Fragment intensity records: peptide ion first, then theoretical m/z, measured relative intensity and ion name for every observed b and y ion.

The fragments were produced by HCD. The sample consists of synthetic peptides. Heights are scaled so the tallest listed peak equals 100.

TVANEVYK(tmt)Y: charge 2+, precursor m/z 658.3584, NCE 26
x:182.081 RelativeIntensity:3 ion:y1
x:201.123 RelativeIntensity:16 ion:b2
x:272.160 RelativeIntensity:5 ion:b3
x:386.203 RelativeIntensity:5 ion:b4
x:515.246 RelativeIntensity:11 ion:b5
x:539.339 RelativeIntensity:28 ion:y2
x:567.821 RelativeIntensity:15 ion:b8++
x:614.314 RelativeIntensity:3 ion:b6
x:702.402 RelativeIntensity:100 ion:y3
x:801.471 RelativeIntensity:48 ion:y4
x:930.513 RelativeIntensity:22 ion:y5
x:1044.556 RelativeIntensity:23 ion:y6
x:1115.593 RelativeIntensity:44 ion:y7

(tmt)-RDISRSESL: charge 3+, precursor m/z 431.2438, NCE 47
x:132.102 RelativeIntensity:62 ion:y1
x:193.639 RelativeIntensity:47 ion:b1++
x:219.134 RelativeIntensity:24 ion:y2
x:251.153 RelativeIntensity:100 ion:b2++
x:307.695 RelativeIntensity:9 ion:b3++
x:351.211 RelativeIntensity:21 ion:b4++
x:386.271 RelativeIntensity:8 ion:b1
x:429.261 RelativeIntensity:9 ion:b5++
x:472.777 RelativeIntensity:10 ion:b6++
x:501.298 RelativeIntensity:22 ion:b2
x:591.310 RelativeIntensity:9 ion:y5
x:614.382 RelativeIntensity:5 ion:b3
x:678.342 RelativeIntensity:23 ion:y6
x:701.414 RelativeIntensity:18 ion:b4
x:791.426 RelativeIntensity:7 ion:y7
x:906.453 RelativeIntensity:3 ion:y8

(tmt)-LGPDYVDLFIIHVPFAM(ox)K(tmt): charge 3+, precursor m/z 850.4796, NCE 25
x:343.254 RelativeIntensity:2 ion:b1
x:376.276 RelativeIntensity:2 ion:y1
x:419.738 RelativeIntensity:3 ion:y5++
x:469.273 RelativeIntensity:1 ion:y6++
x:523.311 RelativeIntensity:1 ion:y2
x:537.802 RelativeIntensity:7 ion:y7++
x:594.348 RelativeIntensity:6 ion:y3
x:612.355 RelativeIntensity:4 ion:b4
x:650.886 RelativeIntensity:1 ion:y9++
x:741.417 RelativeIntensity:1 ion:y4
x:780.962 RelativeIntensity:3 ion:y11++
x:806.950 RelativeIntensity:61 ion:b12++
x:838.469 RelativeIntensity:94 ion:y5
x:856.485 RelativeIntensity:100 ion:b13++
x:874.487 RelativeIntensity:1 ion:b6
x:937.538 RelativeIntensity:12 ion:y6
x:969.542 RelativeIntensity:2 ion:y14++
x:989.514 RelativeIntensity:6 ion:b7
x:1014.064 RelativeIntensity:2 ion:b16++
x:1074.597 RelativeIntensity:10 ion:y7
x:1087.582 RelativeIntensity:1 ion:b17++
x:1102.598 RelativeIntensity:5 ion:b8
x:1104.092 RelativeIntensity:2 ion:y17++
x:1187.681 RelativeIntensity:3 ion:y8
x:1249.667 RelativeIntensity:7 ion:b9
x:1362.751 RelativeIntensity:5 ion:b10
x:1475.835 RelativeIntensity:10 ion:b11

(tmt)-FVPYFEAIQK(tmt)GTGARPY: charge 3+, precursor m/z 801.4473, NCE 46
x:279.134 RelativeIntensity:18 ion:y2
x:377.239 RelativeIntensity:100 ion:b1
x:435.235 RelativeIntensity:2 ion:y3
x:476.307 RelativeIntensity:44 ion:b2
x:506.272 RelativeIntensity:1 ion:y4
x:563.294 RelativeIntensity:3 ion:y5
x:573.360 RelativeIntensity:3 ion:b3
x:664.341 RelativeIntensity:2 ion:y6
x:695.904 RelativeIntensity:1 ion:y11++
x:721.363 RelativeIntensity:7 ion:y7
x:736.423 RelativeIntensity:12 ion:b4
x:883.492 RelativeIntensity:3 ion:b5
x:964.017 RelativeIntensity:1 ion:y15++
x:1012.534 RelativeIntensity:3 ion:b6
x:1013.552 RelativeIntensity:1 ion:y16++
x:1078.621 RelativeIntensity:2 ion:y8
x:1083.571 RelativeIntensity:2 ion:b7
x:1206.679 RelativeIntensity:2 ion:y9

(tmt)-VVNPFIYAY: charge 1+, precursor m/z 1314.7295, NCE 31
x:329.239 RelativeIntensity:40 ion:b1
x:416.182 RelativeIntensity:1 ion:y3
x:428.307 RelativeIntensity:46 ion:b2
x:542.350 RelativeIntensity:100 ion:b3
x:639.403 RelativeIntensity:17 ion:b4
x:773.387 RelativeIntensity:5 ion:y6
x:786.471 RelativeIntensity:95 ion:b5
x:899.555 RelativeIntensity:79 ion:b6
x:1062.619 RelativeIntensity:37 ion:b7
x:1133.656 RelativeIntensity:18 ion:b8